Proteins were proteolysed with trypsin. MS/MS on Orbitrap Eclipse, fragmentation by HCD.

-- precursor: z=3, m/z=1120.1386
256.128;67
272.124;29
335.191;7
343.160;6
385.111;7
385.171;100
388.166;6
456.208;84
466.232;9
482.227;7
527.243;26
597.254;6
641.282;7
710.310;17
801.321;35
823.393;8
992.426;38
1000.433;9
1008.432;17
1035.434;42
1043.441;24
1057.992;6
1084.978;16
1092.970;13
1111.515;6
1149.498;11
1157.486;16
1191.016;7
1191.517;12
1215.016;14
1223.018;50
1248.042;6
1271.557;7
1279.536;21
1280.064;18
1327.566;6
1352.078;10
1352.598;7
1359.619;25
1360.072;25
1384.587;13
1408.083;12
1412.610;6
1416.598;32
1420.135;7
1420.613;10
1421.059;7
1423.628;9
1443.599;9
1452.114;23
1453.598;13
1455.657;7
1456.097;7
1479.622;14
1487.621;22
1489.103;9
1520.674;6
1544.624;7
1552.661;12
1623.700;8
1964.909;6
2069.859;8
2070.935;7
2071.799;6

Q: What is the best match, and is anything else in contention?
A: [Acetyl]-AAAEAANC[Carbamidomethyl]IM[Oxidation]EVSC[Carbamidomethyl]AQAESSEKPNAEDMTSK, probability 0.98

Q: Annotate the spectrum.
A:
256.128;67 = b3
272.124;29 = int AAE
335.191;7 = y3
343.160;6 = int AAEA
385.111;7 = ?
385.171;100 = b4
388.166;6 = int NC[Carbamidomethyl]I
456.208;84 = b5
466.232;9 = y4
482.227;7 = ?
527.243;26 = b6
597.254;6 = ?
641.282;7 = b7
710.310;17 = y6
801.321;35 = b8
823.393;8 = ?
992.426;38 = y9
1000.433;9 = ?
1008.432;17 = ?
1035.434;42 = y19++
1043.441;24 = b10-H2O
1057.992;6 = ?
1084.978;16 = y20++
1092.970;13 = ?
1111.515;6 = ?
1149.498;11 = y21++
1157.486;16 = ?
1191.016;7 = y22-CH4SO++
1191.517;12 = y22-CH4SO++ 13C
1215.016;14 = ?
1223.018;50 = y22++
1248.042;6 = ?
1271.557;7 = b12-H2O
1279.536;21 = y23++
1280.064;18 = ?
1327.566;6 = ?
1352.078;10 = ?
1352.598;7 = ?
1359.619;25 = ?
1360.072;25 = ?
1384.587;13 = y25-CH4SO++
1408.083;12 = y25-NH3++
1412.610;6 = ?
1416.598;32 = y25++
1420.135;7 = ?
1420.613;10 = ?
1421.059;7 = ?
1423.628;9 = y13
1443.599;9 = y26-NH3++
1452.114;23 = y26++
1453.598;13 = ?
1455.657;7 = ?
1456.097;7 = ?
1479.622;14 = ?
1487.621;22 = y27++
1489.103;9 = ?
1520.674;6 = ?
1544.624;7 = ?
1552.661;12 = y14
1623.700;8 = y15
1964.909;6 = ?
2069.859;8 = y19
2070.935;7 = ?
2071.799;6 = ?

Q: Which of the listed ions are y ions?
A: y3, y4, y6, y9, y13, y14, y15, y19, y20, y21, y22, y23, y25, y26 and y27.

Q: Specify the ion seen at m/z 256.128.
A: mz=256.128; ion=b3; description=the first 3 residues (AAA), charge 1+

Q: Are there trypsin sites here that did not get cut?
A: Missed cleavages: none.